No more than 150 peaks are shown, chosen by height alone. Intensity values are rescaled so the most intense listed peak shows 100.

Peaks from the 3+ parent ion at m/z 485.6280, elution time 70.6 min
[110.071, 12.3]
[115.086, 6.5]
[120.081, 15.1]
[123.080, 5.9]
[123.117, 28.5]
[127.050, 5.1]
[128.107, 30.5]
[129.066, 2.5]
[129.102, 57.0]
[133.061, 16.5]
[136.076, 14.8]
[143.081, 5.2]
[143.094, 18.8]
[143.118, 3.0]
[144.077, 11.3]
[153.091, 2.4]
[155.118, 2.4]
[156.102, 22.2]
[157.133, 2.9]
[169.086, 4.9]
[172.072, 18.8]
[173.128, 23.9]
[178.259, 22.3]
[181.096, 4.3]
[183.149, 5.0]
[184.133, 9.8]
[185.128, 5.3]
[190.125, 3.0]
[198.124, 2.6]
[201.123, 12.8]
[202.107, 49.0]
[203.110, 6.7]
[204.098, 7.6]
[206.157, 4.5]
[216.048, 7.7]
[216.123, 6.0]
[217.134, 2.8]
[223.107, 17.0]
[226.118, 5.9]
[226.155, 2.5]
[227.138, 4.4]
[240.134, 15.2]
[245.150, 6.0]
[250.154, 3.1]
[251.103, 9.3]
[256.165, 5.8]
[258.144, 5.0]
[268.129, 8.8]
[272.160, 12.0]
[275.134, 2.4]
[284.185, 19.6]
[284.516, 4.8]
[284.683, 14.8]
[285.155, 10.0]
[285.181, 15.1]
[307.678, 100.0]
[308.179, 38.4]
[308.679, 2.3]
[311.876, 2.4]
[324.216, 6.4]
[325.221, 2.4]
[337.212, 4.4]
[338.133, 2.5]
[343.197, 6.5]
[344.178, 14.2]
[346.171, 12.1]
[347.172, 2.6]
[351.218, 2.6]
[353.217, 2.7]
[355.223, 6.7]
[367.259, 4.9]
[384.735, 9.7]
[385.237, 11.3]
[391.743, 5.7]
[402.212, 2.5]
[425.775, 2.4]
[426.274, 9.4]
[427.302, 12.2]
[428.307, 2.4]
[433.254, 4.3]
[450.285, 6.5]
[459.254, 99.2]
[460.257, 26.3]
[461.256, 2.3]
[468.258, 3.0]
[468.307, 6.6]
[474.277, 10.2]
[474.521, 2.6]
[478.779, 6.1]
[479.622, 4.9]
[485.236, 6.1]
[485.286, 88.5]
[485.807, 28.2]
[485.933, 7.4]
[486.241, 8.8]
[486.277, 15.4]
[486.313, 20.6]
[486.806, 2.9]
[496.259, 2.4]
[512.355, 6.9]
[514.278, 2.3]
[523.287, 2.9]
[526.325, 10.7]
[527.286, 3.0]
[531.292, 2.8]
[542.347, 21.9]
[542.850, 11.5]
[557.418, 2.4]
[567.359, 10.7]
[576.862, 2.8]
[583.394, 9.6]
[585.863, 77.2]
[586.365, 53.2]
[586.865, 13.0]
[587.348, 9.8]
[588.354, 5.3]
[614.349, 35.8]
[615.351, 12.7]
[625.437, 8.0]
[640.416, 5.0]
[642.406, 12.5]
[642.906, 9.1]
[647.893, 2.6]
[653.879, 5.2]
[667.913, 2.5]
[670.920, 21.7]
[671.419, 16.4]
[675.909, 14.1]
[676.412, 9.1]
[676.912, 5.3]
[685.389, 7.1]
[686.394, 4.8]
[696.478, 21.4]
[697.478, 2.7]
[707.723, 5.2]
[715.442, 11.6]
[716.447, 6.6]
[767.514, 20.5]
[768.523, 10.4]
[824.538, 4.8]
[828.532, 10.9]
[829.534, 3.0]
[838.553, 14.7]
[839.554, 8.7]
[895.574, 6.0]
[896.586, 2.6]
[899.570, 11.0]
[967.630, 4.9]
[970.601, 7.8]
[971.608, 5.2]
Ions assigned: 133.061 -> y2 +GG | 204.098 -> y3 +A | 275.134 -> y4 +A | 459.254 -> y6 +AL | 587.348 -> y7 +K | 715.442 -> y8 +K | 828.532 -> y9 +L | 899.570 -> y10 +A | 450.285 -> y10(2+) | 970.601 -> y11 +A | 542.347 -> y12(2+) +L | 585.863 -> y13(2+) +S | 642.406 -> y14(2+) +L | 670.920 -> y15(2+) +G | 172.072 -> b2 +NG | 285.155 -> b3 +L | 576.862 -> y13-H2O(2+) | 268.129 -> b3-NH3 | 144.077 -> a2 | 479.622 -> prec-H2O(3+) | 240.134 -> int. GLS-H2O | 256.165 -> int. LAA | 258.144 -> int. GLS | 272.160 -> int. SLA | 343.197 -> int. SLAA | 460.257 -> y6 M+1 | 461.256 -> y6 M+2 | 542.850 -> y12(2+) M+1 | 586.365 -> y13(2+) M+1 | 586.865 -> y13(2+) M+2 | 588.354 -> y7 M+1 | 642.906 -> y14(2+) M+1 | 671.419 -> y15(2+) M+1 | 716.447 -> y8 M+1 | 829.534 -> y9 M+1 | 971.608 -> y11 M+1
Peptide call: NGLSLAALKKALAAGG
Confidence: high, 99%
Formula: C64H115N19O19 | Theoretical neutral mass: 1453.8617 Da | Bond coverage: 13 of 15 | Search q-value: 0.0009 | Source protein: Histone H1.5 (H1-5, P16401) | Location: 58-73 | Taxon: Homo sapiens | Stretches of unproven order: A11-L12

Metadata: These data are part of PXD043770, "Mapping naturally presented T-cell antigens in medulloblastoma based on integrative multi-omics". This sample is of Homo sapiens origin. The sample: material: brain tumor tissue; clinical group: medulloblastoma; extract: HLA class II immunoprecipitation (Tü39 and L243). Keep in mind that nobody digested this sample with a protease before measuring it. Acquisition details: instrument Orbitrap Fusion Lumos, fragmentation HCD.